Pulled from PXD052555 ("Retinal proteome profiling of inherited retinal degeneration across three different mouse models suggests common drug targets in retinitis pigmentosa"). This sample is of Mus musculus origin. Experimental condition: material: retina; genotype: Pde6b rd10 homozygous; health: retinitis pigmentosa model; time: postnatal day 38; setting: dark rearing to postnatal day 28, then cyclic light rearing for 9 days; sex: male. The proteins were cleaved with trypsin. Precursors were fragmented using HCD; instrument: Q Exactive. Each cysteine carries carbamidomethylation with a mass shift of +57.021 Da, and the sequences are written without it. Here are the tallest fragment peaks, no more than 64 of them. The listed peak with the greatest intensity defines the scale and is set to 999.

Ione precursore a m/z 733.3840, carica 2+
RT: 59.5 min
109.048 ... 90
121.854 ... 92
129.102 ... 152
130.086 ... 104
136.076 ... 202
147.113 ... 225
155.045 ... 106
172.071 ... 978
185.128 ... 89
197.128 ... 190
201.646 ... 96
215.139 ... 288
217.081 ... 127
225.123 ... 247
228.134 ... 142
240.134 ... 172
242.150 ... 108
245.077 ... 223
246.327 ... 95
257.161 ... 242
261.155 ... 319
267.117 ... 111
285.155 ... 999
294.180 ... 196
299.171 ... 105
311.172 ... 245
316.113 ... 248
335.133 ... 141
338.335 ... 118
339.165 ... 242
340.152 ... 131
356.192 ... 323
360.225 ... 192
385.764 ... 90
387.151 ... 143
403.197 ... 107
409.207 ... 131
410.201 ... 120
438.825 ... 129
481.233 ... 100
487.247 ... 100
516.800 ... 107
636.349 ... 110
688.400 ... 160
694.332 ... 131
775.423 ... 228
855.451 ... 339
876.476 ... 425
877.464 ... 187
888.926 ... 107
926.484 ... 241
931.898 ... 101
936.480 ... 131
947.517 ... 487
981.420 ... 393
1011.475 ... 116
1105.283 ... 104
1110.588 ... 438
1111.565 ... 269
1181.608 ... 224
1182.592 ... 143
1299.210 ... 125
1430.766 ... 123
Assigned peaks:
y1 +K 147.113
y2 +N 261.155
y3 +V 360.225
y7 688.400
y8 +S 775.423
y9 +T 876.476
y10 +A 947.517
y11 +Y 1110.588
y12 +A 1181.608
b2 +GN 172.071
b3 +L 285.155
b4 +A 356.192
y1-H2O 129.102
y1-NH3 130.086
b2-NH3 155.045
b4-NH3 339.165
a3 257.161
internal LA 185.128
internal NL 228.134
internal NLA 299.171
Y immonium 136.076
Plausible peptides:
- GNLAYATSTGGIVNK (confidence 0.99)
Modified residues: none
Chemical formula: C63H104N18O22
Theoretical neutral mass: 1464.7573 Da
Precursor error: -2.6 ppm
Source protein: Isoaspartyl peptidase/L-asparaginase (Asrgl1, Q8C0M9)
Precursor neutral mass: 1464.753 Da